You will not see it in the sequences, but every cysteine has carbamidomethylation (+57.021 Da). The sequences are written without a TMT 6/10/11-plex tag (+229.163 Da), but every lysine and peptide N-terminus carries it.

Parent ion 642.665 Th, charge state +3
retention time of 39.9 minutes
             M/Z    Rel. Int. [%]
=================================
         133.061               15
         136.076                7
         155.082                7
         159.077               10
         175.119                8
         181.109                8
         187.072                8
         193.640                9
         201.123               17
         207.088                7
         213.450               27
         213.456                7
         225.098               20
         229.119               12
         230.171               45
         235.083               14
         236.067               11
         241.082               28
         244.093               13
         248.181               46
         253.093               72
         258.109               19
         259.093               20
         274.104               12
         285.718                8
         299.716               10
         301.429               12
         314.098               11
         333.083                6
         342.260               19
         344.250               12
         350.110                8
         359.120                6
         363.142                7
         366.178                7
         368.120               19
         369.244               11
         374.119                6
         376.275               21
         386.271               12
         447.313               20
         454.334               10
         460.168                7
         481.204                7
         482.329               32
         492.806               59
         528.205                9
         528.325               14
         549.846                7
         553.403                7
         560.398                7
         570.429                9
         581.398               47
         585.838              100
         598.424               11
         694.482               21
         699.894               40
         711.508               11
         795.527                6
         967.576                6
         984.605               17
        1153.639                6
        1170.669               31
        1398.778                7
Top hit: RIVITGDADIDHDQE
Reliability: 0.99
Monoisotopic mass: 1924.9693 Da
Observed mass: 1924.973 Da
Matched peaks: {"int TG": 159.077, "int DA": 187.072, "b1^2+": 193.640, "int DI-CO": 201.123, "int DH-CO": 225.098, "int DI": 229.119, "intact tag": 230.171, "int DQ": 244.093, "int DH": 253.093, "y2-H2O": 258.109, "y2-NH3": 259.093, "int TGD": 274.104, "b3^2+": 299.716, "int GDAD": 359.120, "int IDH": 366.178, "int DHD": 368.120, "y3-NH3": 374.119, "b1": 386.271, "int DIDH": 481.204, "b2-NH3": 482.329, "b7^2+": 492.806, "y4": 528.205, "b8^2+": 528.325, "a3": 570.429, "b3-NH3": 581.398, "b9^2+": 585.838, "b3": 598.424, "b4-NH3": 694.482, "b11^2+": 699.894, "b4": 711.508, "b5-NH3": 795.527, "b7-NH3": 967.576, "b7": 984.605, "b9-NH3": 1153.639, "b9": 1170.669, "b11": 1398.778}

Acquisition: The sample derives from Mus musculus. Sample details: run type: fraction series; material: hippocampus; time: 12 months of age; extract: RIPA-insoluble fraction (8 M urea, 2% SDS); tmt mix: wild type and N40K transgenic; fraction: 33. Digested with trypsin. These are HCD spectra acquired on Q Exactive HF.